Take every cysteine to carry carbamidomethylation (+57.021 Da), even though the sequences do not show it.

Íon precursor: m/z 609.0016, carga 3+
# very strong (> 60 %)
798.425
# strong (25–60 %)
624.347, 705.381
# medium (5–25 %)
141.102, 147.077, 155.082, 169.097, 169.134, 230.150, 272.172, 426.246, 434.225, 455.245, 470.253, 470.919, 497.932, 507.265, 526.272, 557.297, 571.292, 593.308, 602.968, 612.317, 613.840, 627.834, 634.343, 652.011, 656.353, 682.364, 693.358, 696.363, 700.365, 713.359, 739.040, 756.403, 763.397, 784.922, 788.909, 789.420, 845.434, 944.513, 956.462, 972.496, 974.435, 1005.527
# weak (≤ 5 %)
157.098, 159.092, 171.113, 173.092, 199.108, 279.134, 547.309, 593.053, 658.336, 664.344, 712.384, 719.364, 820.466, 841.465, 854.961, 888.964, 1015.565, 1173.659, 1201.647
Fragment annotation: 155.08: y2-H2O | 159.09: immonium W | 171.11: int(PT-CO) | 173.09: y2 | 199.11: int(PT) | 230.15: b2 | 426.25: y4 | 624.35: y6 | 705.38: y13²⁺ | 789.42: y14-H2O²⁺ | 798.43: y14²⁺ | 820.47: y8 | 1005.53: b8 | 1173.66: a10 | 1201.65: b10
Best candidate: TKWVRYNGPVPTPRPG
Reliability: fairly confident, 90%
Modified residues: none | Elemental formula: C84H129N25O21 | Theoretical neutral mass: 1823.9795 Da | Precursor mass error: +1.9 ppm | Explained intensity: 44% | Backbone bonds with an ion: 6 of 15 | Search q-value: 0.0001 | Source protein: Semaphorin-4D (Sema4d, O09126) | Protein positions: 353-368 | Organism: Mus musculus | Neutral mass: 1823.983 Da | Residues the ladder does not order: T1-K2, V4-G8, P9-V10, P11-T12, P13-R14, P15-G16

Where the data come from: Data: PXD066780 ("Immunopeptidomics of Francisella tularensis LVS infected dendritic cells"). MHC-II (I-Ab) complexes were immunoprecipitated with Y-3P antibody, acid-eluted and cleaned by SCX and C18 solid-phase extraction. Bacterial pellets were lysed in SDC and digested with Lys-C/trypsin. Nano-LC C18 reversed phase with positive-mode HCD DDA on a Q Exactive. The peptides under study were measured in the absence of a protease digestion step. Spectra from Q Exactive.